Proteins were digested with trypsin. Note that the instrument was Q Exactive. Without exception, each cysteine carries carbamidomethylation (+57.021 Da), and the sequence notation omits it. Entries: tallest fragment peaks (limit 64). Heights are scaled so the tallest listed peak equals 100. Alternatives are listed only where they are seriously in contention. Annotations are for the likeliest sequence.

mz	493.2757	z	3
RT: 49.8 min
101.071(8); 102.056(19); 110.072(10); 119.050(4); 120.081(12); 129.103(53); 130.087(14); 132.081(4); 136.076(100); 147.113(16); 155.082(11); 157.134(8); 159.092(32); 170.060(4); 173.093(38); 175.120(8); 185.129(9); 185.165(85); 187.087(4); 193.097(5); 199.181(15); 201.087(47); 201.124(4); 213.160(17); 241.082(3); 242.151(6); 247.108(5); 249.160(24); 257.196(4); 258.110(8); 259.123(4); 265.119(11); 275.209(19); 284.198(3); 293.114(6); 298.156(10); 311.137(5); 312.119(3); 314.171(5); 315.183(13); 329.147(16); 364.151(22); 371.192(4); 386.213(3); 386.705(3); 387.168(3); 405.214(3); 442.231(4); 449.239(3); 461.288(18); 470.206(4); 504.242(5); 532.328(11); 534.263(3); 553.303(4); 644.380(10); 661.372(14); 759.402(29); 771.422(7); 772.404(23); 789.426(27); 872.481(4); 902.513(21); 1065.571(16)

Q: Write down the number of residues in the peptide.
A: Its length is 12 residues.

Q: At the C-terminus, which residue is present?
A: K = lysine.

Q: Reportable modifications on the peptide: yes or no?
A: The answer is no.

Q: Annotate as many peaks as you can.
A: 147.11 y(1) +K; 275.21 y(2) +K; 461.29 y(3) +W; 532.33 y(4) +A; 661.37 y(5) +E; 789.43 y(6) +Q; 902.51 y(7) +I; 1065.57 y(8) +Y; 213.16 b(2) +VI; 284.20 b(3) +A; 129.10 y(1)-H2O; 130.09 y(1)-NH3; 257.20 y(2)-H2O; 771.42 y(6)-H2O; 772.40 y(6)-NH3; 386.21 y(6)-H2O++; 386.71 y(6)-NH3++; 185.17 a(2); 157.13 int. IA-CO; 173.09 int. AE-CO; 185.13 int. IA; 201.09 int. AE; 242.15 int. IQ; 258.11 int. QE; 265.12 int. EY-CO; 293.11 int. EY; 311.14 int. QEA-H2O; 314.17 int. IAE; 315.18 int. WK; 329.15 int. QEA; 364.15 int. AEY; 371.19 int. IQE; 387.17 int. EAW; 405.21 int. YIQ; 442.23 int. IQEA; 101.07 Q immonium; 102.06 E immonium; 136.08 Y immonium; 159.09 W immonium

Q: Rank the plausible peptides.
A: VIAEYIQEAWKK
Conf.: 0.99

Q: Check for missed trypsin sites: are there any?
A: Missed after K11; count 1.

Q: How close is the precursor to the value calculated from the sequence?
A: The calculated value is m/z 493.2732, and the resulting error is +5.1 ppm.

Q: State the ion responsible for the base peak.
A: Ion: Y immonium. m/z: 136.076. Corresponds to the immonium ion of tyrosine.

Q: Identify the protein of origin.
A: Peptide ABC transporter substrate-binding protein (FUT82_11305, A0AAE6IUE4, Treponema phagedenis), residues 386 to 397; number of other genes with the same peptide: 1.